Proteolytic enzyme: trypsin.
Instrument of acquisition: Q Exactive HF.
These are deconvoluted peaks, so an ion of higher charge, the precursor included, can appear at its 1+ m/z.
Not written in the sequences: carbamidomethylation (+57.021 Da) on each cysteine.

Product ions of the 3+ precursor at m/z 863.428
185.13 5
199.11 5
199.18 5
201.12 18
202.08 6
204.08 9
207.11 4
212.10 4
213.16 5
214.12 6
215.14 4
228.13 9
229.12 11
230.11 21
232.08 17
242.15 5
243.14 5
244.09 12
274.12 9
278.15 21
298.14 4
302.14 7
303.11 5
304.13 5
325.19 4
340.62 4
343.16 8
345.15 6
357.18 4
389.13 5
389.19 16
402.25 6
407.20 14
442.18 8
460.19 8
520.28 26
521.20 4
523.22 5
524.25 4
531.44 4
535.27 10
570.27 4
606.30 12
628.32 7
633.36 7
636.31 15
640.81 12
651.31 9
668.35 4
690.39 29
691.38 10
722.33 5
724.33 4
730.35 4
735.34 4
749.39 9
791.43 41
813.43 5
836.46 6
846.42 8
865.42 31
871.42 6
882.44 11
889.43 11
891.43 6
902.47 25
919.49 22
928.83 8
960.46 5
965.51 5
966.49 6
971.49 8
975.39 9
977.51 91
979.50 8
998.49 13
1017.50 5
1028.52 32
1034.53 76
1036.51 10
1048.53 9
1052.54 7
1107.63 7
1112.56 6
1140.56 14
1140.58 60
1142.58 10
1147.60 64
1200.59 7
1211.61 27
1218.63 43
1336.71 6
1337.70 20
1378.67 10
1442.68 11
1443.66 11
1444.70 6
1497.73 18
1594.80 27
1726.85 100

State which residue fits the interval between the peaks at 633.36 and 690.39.
Measured gap 57.03 versus residue mass 57.02: a match to glycine (G).

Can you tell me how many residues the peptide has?
Residue count: 24.

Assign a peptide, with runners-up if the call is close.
{"AAANGHIIDIYACALDQTGLLEMK": 0.90}

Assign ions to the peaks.
1034.53 → y9
1147.60 → y10
1218.63 → y11
791.43 → y7
690.39 → y6
520.28 → y4
902.47 → y8-NH3
919.49 → y8
278.15 → y2
389.19 → y3-H2O
407.20 → y3
1378.67 → y12
846.42 → b9-NH3
460.19 → CALD internal
633.36 → y5
214.12 → b3
1017.50 → y9-NH3
303.11 → ACA internal
357.18 → LDQ internal

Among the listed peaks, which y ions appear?
y2, y3, y4, y5, y6, y7, y8, y9, y10, y11 and y12.

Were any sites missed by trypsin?
The peptide contains none.

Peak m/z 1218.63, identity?
You are looking at y11 at m/z 1218.63, which corresponds to the last 11 residues (ALDQTGLLEMK), charge 1+.